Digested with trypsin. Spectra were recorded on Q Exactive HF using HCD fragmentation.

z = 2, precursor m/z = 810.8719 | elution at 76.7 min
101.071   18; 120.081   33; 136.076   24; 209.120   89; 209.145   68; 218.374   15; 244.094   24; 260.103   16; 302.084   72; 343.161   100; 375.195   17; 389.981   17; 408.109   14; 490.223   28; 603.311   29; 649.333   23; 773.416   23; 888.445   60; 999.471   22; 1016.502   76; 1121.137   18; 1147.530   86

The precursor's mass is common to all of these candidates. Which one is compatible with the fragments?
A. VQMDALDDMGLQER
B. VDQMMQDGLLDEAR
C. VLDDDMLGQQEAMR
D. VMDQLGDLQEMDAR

Answer: B

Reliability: 99%
Peak annotations: 101.071 immonium Q; 244.094 internal-DQ; 343.161 b3; 375.195 y3; 490.223 y4; 603.311 y5; 773.416 y7; 888.445 y8; 999.471 y9-NH3; 1016.502 y9; 1147.530 y10